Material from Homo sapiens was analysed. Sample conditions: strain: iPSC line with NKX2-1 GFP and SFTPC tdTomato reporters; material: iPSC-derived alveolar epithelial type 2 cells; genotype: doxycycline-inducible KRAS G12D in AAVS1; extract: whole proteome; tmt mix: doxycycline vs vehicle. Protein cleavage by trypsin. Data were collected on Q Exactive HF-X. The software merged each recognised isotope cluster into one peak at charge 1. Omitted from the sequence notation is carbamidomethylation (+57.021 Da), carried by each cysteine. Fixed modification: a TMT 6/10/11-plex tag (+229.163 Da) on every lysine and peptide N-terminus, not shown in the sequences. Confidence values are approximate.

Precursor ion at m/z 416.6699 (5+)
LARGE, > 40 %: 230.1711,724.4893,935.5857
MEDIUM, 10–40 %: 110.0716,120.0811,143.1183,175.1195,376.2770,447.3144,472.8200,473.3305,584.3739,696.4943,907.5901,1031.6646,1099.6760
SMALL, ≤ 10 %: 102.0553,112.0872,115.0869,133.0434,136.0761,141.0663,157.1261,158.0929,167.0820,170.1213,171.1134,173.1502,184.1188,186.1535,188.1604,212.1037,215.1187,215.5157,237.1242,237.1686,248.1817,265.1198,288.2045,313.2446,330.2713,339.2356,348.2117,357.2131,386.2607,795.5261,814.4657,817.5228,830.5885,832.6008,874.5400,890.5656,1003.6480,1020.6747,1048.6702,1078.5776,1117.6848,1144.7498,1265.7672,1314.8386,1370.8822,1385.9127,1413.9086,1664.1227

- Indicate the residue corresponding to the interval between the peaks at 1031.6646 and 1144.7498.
  The separation is 113.0852, consistent with leucine or isoleucine (L/I) at residue mass 113.0841.

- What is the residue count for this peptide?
  The peptide has 10 residues.

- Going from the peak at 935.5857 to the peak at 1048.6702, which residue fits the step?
  Gap of 113.0845 observed, consistent with residue mass 113.0841 for leucine or isoleucine (L/I).

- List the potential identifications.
  HKPNISNKPK, 99%

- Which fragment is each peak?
  110.07 is immonium H | 184.12 is b1++ | 212.10 is internal-PN | 230.17 is tag ion | 237.17 is y2++ | 339.24 is a1 | 376.28 is y1 | 472.82 is y4++ | 473.33 is y2 | 696.49 is a2 | 724.49 is b2 | 830.59 is y3 | 907.59 is a4 | 935.59 is b4 | 1020.67 is a5 | 1031.66 is y5 | 1048.67 is b5 | 1117.68 is b6-H2O | 1144.75 is y6

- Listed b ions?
  b1, b2, b4 and b5.